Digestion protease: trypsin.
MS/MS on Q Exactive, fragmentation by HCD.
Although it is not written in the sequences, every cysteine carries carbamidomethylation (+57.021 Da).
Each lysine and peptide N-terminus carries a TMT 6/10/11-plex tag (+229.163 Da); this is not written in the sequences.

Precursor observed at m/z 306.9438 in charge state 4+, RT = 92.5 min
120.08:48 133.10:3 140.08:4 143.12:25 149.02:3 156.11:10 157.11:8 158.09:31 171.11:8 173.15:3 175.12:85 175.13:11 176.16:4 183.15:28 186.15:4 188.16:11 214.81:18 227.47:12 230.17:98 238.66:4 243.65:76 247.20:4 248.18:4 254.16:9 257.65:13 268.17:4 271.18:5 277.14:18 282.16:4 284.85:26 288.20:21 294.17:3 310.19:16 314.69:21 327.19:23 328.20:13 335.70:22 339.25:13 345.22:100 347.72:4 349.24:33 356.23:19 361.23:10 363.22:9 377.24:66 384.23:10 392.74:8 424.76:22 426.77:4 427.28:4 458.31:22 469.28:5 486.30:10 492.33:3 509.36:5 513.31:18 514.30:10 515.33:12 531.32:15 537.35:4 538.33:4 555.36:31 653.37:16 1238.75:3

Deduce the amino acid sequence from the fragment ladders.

Neutral mass 1223.746 Da (precursor m/z 306.9438, 4+).

y series from the C-terminal end, starting value H2O + H+ (19.018):
y1 175.12: +156.10 = R
y2 288.20: +113.08 = L/I
y3 345.22: +57.02 = G
y4 458.31: +113.09 = L/I
y5 555.36: +97.05 = P
The whole peptide (MH+) lies 669.39 above the last y ion, matching residues not identified by this step

Here is the b series, read from the N-terminus and starting from a proton (1.007):
b1 377.24: +376.23 = F with the terminal +229.16
b2 514.30: +137.06 = H

Between the cleavages of b 514.30 and y 555.36, by the precursor mass: 156.10 = R

Match = FHRPIGLR, mass (calc.) = 1223.745 Da. The masses do not tell L from I, so that choice is not read from the ladders.

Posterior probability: 99%
Peak labels: y1+ at 175.12; y2+ at 288.20; y3+ at 345.22; y4+ at 458.31; y5+ at 555.36; y6++ at 356.23; y7++ at 424.76; b1+ at 377.24; b2+ at 514.30; b2++ at 257.65; b3++ at 335.70; b4++ at 384.23; b6++ at 469.28; y1-H2O+ at 157.11; y1-NH3+ at 158.09; y2-NH3+ at 271.18; y3-NH3+ at 328.20; y5-NH3+ at 538.33; y6-NH3++ at 347.72; b3-NH3+ at 653.37; b3-NH3++ at 327.19; a1+ at 349.24; a2+ at 486.30; int(IG-CO) at 143.12; int(IG) at 171.11; int(RP) at 254.16; int(PIG) at 268.17; int(HR) at 294.17; immonium F at 120.08; whole tag at 230.17